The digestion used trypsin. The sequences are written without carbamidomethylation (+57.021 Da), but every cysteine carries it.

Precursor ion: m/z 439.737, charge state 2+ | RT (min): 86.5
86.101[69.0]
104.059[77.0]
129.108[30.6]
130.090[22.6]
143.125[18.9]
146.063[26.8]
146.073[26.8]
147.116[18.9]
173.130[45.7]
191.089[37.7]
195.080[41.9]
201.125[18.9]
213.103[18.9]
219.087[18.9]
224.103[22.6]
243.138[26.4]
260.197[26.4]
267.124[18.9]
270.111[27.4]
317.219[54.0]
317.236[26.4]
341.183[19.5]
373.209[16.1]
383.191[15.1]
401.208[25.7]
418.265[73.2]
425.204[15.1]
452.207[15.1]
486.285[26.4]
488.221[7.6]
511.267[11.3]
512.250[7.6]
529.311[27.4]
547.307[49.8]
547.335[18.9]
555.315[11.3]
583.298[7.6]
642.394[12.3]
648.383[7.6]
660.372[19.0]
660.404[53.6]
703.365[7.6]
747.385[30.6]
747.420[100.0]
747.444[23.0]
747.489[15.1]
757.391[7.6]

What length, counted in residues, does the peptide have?
Its length is 8 residues.

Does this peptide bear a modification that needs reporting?
No, there is none to report.

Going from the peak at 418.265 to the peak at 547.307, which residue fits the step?
A difference of 129.042 is observed; it matches glutamate (E), residue mass 129.043.

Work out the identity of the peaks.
[(147.12, "y1"), (260.20, "y2"), (317.22, "y3"), (418.27, "y4"), (547.31, "y5"), (660.40, "y6"), (747.42, "y7"), (201.13, "y4-NH3²⁺"), (642.39, "y6-H2O"), (191.09, "a2")]

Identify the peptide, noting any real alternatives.
MSLETGLK
Est. probability: 99%

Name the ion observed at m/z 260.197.
The identity of the m/z 260.197 peak is y2: the last 2 residues (LK), charge 1+.

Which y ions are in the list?
y1, y2, y3, y4, y5, y6 and y7.

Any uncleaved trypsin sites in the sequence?
Zero missed sites.

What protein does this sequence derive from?
DNA polymerase III subunit alpha (dnaE, P56157, Helicobacter pylori), residues 203 to 210.